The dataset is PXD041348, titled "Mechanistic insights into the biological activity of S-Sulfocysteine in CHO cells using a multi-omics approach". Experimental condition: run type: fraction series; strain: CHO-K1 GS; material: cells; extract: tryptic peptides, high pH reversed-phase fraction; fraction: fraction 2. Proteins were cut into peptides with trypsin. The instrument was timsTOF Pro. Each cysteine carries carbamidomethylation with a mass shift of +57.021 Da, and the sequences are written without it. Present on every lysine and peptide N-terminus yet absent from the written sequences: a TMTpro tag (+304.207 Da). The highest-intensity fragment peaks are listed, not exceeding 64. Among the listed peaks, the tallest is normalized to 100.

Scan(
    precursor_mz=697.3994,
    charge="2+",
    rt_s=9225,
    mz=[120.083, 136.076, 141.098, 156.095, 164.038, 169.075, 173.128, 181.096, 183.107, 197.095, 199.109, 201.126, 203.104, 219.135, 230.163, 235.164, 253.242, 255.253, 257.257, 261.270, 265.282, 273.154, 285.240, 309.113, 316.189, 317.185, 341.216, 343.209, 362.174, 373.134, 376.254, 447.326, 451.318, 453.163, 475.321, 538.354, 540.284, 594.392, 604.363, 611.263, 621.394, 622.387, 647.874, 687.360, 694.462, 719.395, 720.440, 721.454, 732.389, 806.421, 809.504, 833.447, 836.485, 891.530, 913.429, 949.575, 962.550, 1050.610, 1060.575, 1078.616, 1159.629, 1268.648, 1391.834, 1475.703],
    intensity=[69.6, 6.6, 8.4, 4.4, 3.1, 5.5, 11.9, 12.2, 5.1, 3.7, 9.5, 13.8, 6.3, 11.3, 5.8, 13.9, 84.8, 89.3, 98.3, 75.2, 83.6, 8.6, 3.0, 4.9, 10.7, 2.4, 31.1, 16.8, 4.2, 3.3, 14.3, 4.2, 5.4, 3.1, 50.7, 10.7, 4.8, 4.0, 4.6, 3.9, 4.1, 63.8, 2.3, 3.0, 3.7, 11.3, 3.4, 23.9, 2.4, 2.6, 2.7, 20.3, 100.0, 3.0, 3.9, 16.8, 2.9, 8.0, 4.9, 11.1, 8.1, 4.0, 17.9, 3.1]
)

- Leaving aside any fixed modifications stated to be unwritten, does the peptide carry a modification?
  No, nothing to report.

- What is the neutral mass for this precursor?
  Mass (neutral) 1392.784 Da, computed as (m/z − 1.00728) × 2.

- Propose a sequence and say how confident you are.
  AVFVDLEPTV
Probability: 99%
Not ruled out: n/a

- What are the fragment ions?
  {"120.083": "imm F", "201.126": "y2-H2O", "219.135": "y2", "316.189": "y3", "362.174": "FVD internal", "376.254": "b1", "447.326": "a2", "475.321": "b2", "594.392": "a3", "622.387": "b3", "721.454": "b4", "836.485": "b5", "949.575": "b6", "1078.616": "b7"}

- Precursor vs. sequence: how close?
  The theoretical value, m/z 697.3985, yields a relative error of +1.2 ppm.

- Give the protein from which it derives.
  Tubulin alpha-1A chain (TUBA1A, P68362), residues 65 to 74; it is shared, with other genes numbering 11.

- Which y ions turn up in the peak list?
  y2 and y3.